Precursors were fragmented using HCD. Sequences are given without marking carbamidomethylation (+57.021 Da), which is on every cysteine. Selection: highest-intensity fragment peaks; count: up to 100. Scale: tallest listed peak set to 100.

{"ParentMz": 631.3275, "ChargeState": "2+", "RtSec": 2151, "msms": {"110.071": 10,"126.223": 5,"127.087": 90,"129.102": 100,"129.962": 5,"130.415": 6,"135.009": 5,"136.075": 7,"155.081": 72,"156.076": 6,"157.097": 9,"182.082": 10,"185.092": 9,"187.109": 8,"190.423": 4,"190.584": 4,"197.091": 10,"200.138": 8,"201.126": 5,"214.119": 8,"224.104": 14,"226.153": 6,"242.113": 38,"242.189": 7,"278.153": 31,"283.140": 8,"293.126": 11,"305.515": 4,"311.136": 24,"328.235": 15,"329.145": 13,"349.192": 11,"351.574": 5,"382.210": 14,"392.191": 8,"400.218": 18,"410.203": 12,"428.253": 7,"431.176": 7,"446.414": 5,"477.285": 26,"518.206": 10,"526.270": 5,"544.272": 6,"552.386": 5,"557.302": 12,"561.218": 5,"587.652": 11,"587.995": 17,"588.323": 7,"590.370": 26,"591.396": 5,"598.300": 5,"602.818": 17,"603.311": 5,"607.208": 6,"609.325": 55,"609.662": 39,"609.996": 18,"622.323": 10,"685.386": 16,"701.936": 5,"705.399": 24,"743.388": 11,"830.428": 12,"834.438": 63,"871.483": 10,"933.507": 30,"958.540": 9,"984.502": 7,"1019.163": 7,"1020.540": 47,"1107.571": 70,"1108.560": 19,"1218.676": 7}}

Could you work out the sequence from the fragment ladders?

The neutral mass is 1260.640 Da for the 2+ precursor at m/z 631.3275.

From the C-terminus, the y series, with water plus one proton (19.018) as its origin:
y2 278.153: +259.135 = a gap that fits K + M (order open)
y3 349.192: +71.039 = A
y4 477.285: +128.093 = K
y5 590.370: +113.085 = L/I
y6 705.399: +115.029 = D
y7 834.438: +129.039 = E
y8 933.507: +99.069 = V
y9 1020.540: +87.033 = S
y10 1107.571: +87.031 = S
Mass difference, last y ion to MH+: 154.08 = a gap that fits G + P (order open)

Start at 1.007 (a proton) and follow the b series from the N-terminus:
b2 155.081: +154.074 = a gap that fits G + P (order open)
b3 242.113: +87.032 = S
b4 329.145: +87.032 = S
b? 984.502: +655.357 = a gap, left open
From the end of the b ladder to the whole peptide (MH+, less water): 259.14 = a gap that fits K + M (order open)

Combined: [154.074]SSVEDLKA[259.135]. These steps give only the mass of each gap. L is written for L/I.

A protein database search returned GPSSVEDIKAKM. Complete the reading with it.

The gap of 154.074 is GP, calculated 154.074.
The gap of 259.135 is KM, calculated 259.135.
Its calculated mass is 1260.638 Da, and the precursor gives 1260.640.

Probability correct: 99%
Annotation: 278.153 y(2), 349.192 y(3), 477.285 y(4), 590.370 y(5), 705.399 y(6), 834.438 y(7), 933.507 y(8), 1020.540 y(9), 1107.571 y(10), 602.818 y(11)²⁺, 155.081 b(2), 242.113 b(3), 329.145 b(4), 984.502 b(10), 224.104 b(3)-H2O, 311.136 b(4)-H2O, 410.203 b(5)-H2O, 127.087 a(2), 214.119 a(3), 622.323 prec-H2O²⁺, 157.097 internal-PS-CO, 185.092 internal-PS, 187.109 internal-SV, 200.138 internal-KA, 328.235 internal-KAK, 428.253 internal-DIKA, 431.176 internal-SVED